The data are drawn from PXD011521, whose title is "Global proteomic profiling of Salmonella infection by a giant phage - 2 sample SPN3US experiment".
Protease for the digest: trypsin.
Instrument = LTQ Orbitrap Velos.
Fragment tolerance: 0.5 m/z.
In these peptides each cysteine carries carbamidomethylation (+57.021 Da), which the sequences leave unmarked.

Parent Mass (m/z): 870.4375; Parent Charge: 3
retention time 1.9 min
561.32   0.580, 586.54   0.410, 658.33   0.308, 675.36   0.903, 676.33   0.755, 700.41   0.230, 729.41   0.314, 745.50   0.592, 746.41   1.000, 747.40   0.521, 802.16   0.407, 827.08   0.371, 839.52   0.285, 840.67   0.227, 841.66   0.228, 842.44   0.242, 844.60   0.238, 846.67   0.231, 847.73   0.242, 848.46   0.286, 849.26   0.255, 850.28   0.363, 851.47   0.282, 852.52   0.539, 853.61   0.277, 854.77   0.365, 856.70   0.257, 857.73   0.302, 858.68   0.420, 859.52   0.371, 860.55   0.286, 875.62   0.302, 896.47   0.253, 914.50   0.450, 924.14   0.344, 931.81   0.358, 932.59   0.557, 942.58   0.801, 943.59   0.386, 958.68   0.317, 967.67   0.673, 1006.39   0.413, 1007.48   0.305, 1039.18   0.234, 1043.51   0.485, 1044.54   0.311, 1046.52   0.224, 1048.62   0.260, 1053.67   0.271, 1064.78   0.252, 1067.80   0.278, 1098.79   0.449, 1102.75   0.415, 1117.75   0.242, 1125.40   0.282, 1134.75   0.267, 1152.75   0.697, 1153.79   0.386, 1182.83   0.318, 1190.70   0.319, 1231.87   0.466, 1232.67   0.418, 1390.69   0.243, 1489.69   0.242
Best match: LDIATGETIEFAEVLM(ox)IANGEEVK at M+1, medium, 70%; else LDIATGETIEFAEVLM(ox)IAN(deam)GEEVK, very low, 15%
Interpreted peaks for the leading candidate: 561.32 [y5], 675.36 [y6], 700.41 [b7], 745.50 [b14 2+], 746.41 [y7], 747.40 [y7 iso1], 802.16 [b15 2+], 842.44 [y8-NH3], 859.52 [y8], 875.62 [b16 2+], 896.47 [b9-H2O], 914.50 [b9], 958.68 [b18-H2O 2+], 967.67 [b18 2+], 1006.39 [y9], 1007.48 [y9 iso1], 1039.18 [y19-H2O 2+], 1043.51 [b10], 1044.54 [b10 iso1], 1098.79 [y20 2+], 1117.75 [b21 2+], 1190.70 [y22 2+ or b11], 1231.87 [b23 2+], 1390.69 [b13], 1489.69 [b14]